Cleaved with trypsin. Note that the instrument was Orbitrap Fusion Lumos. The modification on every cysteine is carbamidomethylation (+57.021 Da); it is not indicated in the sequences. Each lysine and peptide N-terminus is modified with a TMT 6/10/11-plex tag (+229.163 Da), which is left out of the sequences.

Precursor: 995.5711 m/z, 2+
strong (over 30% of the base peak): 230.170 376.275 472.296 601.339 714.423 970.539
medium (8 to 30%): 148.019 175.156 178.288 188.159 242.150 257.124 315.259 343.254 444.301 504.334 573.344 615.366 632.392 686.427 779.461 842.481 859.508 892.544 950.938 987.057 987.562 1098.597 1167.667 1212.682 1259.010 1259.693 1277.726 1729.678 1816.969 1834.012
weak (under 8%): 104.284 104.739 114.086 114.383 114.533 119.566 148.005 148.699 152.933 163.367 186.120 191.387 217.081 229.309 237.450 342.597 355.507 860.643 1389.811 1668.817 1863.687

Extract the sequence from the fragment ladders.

The precursor at m/z 995.5711, charge 2+, has a neutral mass of 1989.128 Da.

y ions in order from the C-terminus, measured from water plus a proton (19.018):
y1 376.275: +357.257 = K(+229.16)
y2 504.334: +128.059 = Q
y3 632.392: +128.058 = Q
y4 779.461: +147.069 = F
y5 892.544: +113.083 = L/I
y? 1389.811: +497.267 = residues not identified by this step
From: last y ion; to: whole peptide (MH+); difference: 600.32 = residues not identified by this step

Beginning at a proton (1.007), read the b ions from the N-terminus:
b1 343.254: +342.247 = L/I with the terminal +229.16
b2 472.296: +129.042 = E
b3 601.339: +129.043 = E
b4 714.423: +113.084 = L/I
b5 842.481: +128.058 = Q
b6 970.539: +128.058 = Q
b7 1098.597: +128.058 = Q

With a calculated mass of 1989.130 Da, LEEIQQQIFQQK is the matched peptide. The mass differences alone cannot distinguish L from I.

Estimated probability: 0.99
Interpreted peaks:
| m/z | ion |
|---|---|
| 376.275 | y1 |
| 504.334 | y2 |
| 632.392 | y3 |
| 779.461 | y4 |
| 892.544 | y5 |
| 1389.811 | y9 |
| 343.254 | b1 |
| 472.296 | b2 |
| 601.339 | b3 |
| 714.423 | b4 |
| 842.481 | b5 |
| 970.539 | b6 |
| 1098.597 | b7 |
| 615.366 | y3-NH3 |
| 1259.693 | y8-NH3 |
| 315.259 | a1 |
| 444.301 | a2 |
| 573.344 | a3 |
| 686.427 | a4 |
| 987.057 | p-NH3^2+ |
| 242.150 | internal-IQ |
| 257.124 | internal-QQ |
| 230.170 | intact tag |
| 987.562 | p-NH3^2+ isotope |